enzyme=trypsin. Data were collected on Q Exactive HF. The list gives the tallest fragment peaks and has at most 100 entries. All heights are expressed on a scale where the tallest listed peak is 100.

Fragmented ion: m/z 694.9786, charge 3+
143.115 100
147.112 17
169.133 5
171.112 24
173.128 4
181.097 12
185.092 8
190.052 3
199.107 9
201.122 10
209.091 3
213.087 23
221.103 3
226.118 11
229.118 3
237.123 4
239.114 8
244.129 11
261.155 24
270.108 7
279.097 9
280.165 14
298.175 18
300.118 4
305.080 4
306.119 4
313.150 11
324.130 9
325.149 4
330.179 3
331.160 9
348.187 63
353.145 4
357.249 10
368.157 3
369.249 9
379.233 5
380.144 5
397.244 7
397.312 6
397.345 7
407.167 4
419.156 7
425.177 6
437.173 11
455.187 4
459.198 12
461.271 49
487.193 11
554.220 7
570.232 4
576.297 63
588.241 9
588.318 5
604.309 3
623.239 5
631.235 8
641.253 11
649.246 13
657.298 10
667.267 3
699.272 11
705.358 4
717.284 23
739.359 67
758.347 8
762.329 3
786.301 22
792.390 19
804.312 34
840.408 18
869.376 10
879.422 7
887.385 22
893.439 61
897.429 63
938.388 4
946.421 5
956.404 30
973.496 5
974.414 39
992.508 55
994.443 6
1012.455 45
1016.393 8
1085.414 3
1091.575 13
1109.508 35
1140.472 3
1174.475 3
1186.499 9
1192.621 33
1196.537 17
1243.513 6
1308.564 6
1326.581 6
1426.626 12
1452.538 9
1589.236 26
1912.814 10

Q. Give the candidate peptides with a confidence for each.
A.
  GLYGEHTESPDGTYDISNK, probability 99%

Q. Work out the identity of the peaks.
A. 147.112 [y1]; 171.112 [b2]; 173.128 [int(IS-CO)]; 185.092 [int(SP)]; 201.122 [int(IS)]; 213.087 [int(PD)]; 221.103 [int(HT-H2O)]; 229.118 [int(DI)]; 239.114 [int(HT)]; 244.129 [y2-NH3]; 261.155 [y2]; 270.108 [int(PDG)]; 279.097 [int(YD)]; 300.118 [int(SPD)]; 306.119 [int(GEH-H2O)]; 324.130 [int(GEH)]; 330.179 [y3-H2O]; 331.160 [y3-NH3]; 348.187 [y3]; 368.157 [int(EHT)]; 380.144 [int(TYD)]; 425.177 [int(GEHT)]; 455.187 [int(HTES)]; 461.271 [y4]; 487.193 [int(YGEH)]; 576.297 [y5]; 649.246 [int(PDGTYD)]; 657.298 [b6]; 739.359 [y6]; 758.347 [b7]; 840.408 [y7]; 869.376 [b8-H2O]; 879.422 [y8-H2O]; 887.385 [b8]; 897.429 [y8]; 946.421 [a9]; 956.404 [b9-H2O]; 974.414 [b9]; 994.443 [y9-H2O]; 1012.455 [y9]; 1109.508 [y10]; 1186.499 [b11]; 1196.537 [y11]; 1243.513 [b12]; 1308.564 [y12-NH3]; 1426.626 [y13]; 1912.814 [y17]
Another precursor seems to contribute: VPTVVTSTSC(+57.02)PIK/2 at m/z 694.88, with 298.175 [b3]; 357.249 [y3]; 397.244 [b4]; 604.309 [y5]; 705.358 [y6]; 792.390 [y7]; 893.439 [y8]; 992.508 [y9]; 1091.575 [y10]; 1192.621 [y11]